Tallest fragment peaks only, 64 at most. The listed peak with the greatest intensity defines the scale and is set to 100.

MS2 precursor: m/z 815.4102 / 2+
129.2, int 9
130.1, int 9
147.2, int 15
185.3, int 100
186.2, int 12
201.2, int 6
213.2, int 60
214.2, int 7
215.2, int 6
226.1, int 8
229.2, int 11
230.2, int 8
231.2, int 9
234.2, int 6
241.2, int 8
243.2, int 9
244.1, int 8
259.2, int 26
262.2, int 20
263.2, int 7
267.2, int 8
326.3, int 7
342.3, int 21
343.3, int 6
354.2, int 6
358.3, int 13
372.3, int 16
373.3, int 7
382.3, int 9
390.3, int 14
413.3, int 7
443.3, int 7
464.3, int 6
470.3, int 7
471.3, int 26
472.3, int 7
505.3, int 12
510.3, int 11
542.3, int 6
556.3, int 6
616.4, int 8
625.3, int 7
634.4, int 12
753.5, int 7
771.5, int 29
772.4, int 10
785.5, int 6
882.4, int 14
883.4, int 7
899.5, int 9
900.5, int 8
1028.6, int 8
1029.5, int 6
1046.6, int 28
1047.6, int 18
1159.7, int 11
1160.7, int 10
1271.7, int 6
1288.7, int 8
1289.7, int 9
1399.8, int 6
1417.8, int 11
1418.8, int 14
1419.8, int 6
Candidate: LVEEIFQHEDKDK
Match probability: 0.99
Mods: none; Molecular formula: C72H112N18O25; Matched intensity: 63%; Protein: peptidylprolyl isomerase (LOC413785, A0A7M7L612); Position in protein: 207-219
Fragment annotation:
* 129.2 = y1-18
* 147.2 = y1
* 185.3 = a2
* 213.2 = b2
* 262.2 = y2
* 342.3 = b3
* 372.3 = y3-18
* 390.3 = y3
* 443.3 = a4
* 471.3 = b4
* 472.3 = b4+i
* 505.3 = y4
* 556.3 = a5
* 616.4 = y5-18
* 634.4 = y5
* 753.5 = y6-18
* 771.5 = y6
* 772.4 = y6+i
* 882.4 = y7-17
* 883.4 = y7-17+i
* 899.5 = y7
* 1028.6 = y8-18
* 1046.6 = y8
* 1047.6 = y8+i
* 1159.7 = y9
* 1271.7 = y10-17
* 1288.7 = y10
* 1399.8 = y11-18
* 1417.8 = y11

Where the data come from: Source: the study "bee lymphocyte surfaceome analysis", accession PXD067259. This sample is of Apis mellifera origin. Recorded for this sample: material: hemocytes; extract: cell-surface tryptic shaving peptides. For digestion, trypsin was used. Instrument: Orbitrap Exploris 240 (fragmentation by HCD). Fragment masses are of low resolution, good to about 0.5 m/z.